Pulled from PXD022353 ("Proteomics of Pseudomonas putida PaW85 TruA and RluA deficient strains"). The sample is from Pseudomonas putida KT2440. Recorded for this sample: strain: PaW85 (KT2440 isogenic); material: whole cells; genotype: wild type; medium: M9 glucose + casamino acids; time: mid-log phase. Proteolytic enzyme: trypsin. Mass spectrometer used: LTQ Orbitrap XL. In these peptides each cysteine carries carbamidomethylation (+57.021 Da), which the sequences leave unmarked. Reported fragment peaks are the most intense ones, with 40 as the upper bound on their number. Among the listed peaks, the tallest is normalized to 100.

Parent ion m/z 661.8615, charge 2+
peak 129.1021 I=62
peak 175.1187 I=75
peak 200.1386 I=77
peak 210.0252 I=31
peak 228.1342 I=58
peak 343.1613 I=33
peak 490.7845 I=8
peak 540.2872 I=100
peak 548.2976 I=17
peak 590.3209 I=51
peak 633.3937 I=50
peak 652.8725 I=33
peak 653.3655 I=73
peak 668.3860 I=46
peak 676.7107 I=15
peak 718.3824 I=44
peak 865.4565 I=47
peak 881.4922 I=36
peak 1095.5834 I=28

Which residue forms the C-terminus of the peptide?
R (arginine).

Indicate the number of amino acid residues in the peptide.
13 residues in total.

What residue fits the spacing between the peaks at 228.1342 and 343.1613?
Subtraction gives 115.0271, which matches the residue mass of aspartate (D) (115.0269).

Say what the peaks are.
- 175.1187: y1
- 200.1386: a2
- 228.1342: b2
- 343.1613: b3
- 490.7845: y10++
- 540.2872: y6
- 548.2976: y11++
- 668.3860: y7
- 881.4922: y9
- 1095.5834: y11

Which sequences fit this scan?
NLDVNVKGPGPGR
Match confidence: 99%

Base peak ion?
The ion observed at m/z 540.2872 is y6. It represents the last 6 residues (GPGPGR), charge 1+.

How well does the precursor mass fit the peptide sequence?
The calculated m/z equals 661.8624; accordingly, the error equals -1.4 ppm.

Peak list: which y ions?
y1, y6, y7, y9, y10 and y11.